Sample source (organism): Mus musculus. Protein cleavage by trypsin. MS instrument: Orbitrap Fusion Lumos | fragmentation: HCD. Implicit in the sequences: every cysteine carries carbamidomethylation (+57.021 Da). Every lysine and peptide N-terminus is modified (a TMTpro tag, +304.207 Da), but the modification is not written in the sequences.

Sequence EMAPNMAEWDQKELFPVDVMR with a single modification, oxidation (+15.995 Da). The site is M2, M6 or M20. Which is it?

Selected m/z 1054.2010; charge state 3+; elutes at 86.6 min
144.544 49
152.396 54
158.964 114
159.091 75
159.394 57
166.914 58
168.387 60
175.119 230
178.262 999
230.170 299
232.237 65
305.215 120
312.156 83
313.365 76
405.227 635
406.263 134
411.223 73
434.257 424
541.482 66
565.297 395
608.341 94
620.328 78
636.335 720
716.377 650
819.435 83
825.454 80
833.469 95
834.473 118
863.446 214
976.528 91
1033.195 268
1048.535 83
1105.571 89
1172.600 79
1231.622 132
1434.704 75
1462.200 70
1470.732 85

Site assignment: M6 (EMAPNM(ox)AEWDQKELFPVDVMR). Judged by b2 at 565.297 and b3 at 636.335, the fit is to M6 and not to M2. The fragment evidence, y3 at 405.227, y6 at 716.377 and y7 at 863.446, agrees with M6 but not with M20.

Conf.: 0.99
Peak assignments: 159.091 = W immonium, 175.119 = y1, 305.215 = intact tag, 312.156 = PVD internal, 405.227 = y3, 406.263 = a1, 411.223 = PVDV internal, 434.257 = b1, 565.297 = b2, 608.341 = a3, 636.335 = b3, 716.377 = y6, 833.469 = y11(2+), 863.446 = y7, 976.528 = y8, 1048.535 = y14(2+), 1105.571 = y9